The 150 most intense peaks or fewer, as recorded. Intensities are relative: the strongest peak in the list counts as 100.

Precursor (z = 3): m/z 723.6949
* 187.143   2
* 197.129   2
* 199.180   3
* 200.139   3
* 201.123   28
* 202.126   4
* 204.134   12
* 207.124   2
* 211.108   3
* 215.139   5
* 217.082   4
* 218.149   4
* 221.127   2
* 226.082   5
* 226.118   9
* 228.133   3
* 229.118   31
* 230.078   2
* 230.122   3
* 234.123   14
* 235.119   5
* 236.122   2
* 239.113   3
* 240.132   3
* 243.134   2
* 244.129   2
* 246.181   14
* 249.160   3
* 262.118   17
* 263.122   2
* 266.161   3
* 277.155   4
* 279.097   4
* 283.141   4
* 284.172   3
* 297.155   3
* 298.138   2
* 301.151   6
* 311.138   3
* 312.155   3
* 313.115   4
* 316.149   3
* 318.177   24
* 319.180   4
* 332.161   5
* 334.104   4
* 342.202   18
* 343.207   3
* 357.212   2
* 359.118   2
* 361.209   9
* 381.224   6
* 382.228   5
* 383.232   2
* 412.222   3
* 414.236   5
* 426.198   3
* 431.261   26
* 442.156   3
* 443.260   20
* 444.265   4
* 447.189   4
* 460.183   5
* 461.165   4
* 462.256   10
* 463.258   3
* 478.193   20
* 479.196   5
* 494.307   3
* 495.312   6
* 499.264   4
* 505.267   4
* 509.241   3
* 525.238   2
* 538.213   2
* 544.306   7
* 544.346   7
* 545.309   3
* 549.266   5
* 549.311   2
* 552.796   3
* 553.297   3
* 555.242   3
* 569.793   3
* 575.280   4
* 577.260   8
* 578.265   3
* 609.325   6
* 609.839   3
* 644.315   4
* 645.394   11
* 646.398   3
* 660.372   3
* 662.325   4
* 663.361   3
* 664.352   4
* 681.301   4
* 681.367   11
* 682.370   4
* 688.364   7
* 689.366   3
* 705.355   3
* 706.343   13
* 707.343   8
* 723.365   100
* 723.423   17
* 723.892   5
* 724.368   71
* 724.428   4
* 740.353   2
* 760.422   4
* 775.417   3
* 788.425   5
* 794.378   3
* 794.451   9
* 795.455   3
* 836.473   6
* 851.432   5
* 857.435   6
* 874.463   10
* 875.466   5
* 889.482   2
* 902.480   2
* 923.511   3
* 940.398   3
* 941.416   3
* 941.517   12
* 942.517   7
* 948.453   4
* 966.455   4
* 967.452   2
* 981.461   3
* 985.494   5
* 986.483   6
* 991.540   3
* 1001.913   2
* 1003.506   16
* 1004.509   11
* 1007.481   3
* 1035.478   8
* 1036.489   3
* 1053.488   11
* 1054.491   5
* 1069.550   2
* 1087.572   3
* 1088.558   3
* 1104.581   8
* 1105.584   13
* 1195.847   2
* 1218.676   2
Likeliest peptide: IW[Dioxidation]DKIYDSIENDTIINGK (confidence 0.90)
Modifications: dioxidation on W2
Calculated monoisotopic mass: 2168.0637 Da
Error: -0.4 ppm
Matched intensity: 24%
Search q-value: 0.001
From protein: 30S ribosomal protein S1 (rpsA, Q8KFN4)
Protein positions: 85-102
Taxon: Chlorobaculum tepidum
Order taken from the database: I1-W2, G17-K18
Peak labels: 431.26 = y4, 318.18 = y3, 1003.51 = y9, 204.13 = y2, 1053.49 = b8, 645.39 = y6, 1004.51 = y9+i, 874.46 = y8, 1035.48 = b8-H2O, 688.36 = b5, 544.35 = y5, 857.44 = y8-NH3, 986.48 = y9-NH3, 301.15 = y3-NH3, 414.24 = y4-NH3, 985.49 = y9-H2O, 851.43 = b6, 1054.49 = b8+i, 875.47 = y8+i, 332.16 = b2, 319.18 = y3+i, 447.19 = b3, 760.42 = y7, 575.28 = b4, 966.46 = b7, 948.45 = b7-H2O, 660.37 = a5, 689.37 = b5+i, 646.40 = y6+i, 316.15 = int. DSI, 1036.49 = b8-H2O+i, 967.45 = b7+i, 298.14 = int. DSI-H2O, 359.12 = int. END, 357.21 = int. DKI

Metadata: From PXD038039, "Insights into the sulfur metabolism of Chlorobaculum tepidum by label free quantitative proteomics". Organism of origin: Chlorobaculum tepidum TLS. Lysis in S-TRAP buffer, TCEP/IAA, S-TRAP digestion, C18 desalting; nanoLC (C18, 45 min gradient for globules, 180 min for cells) on Orbitrap Fusion Lumos, DDA, HCD. Protease for the digest: trypsin. Fragmentation = HCD.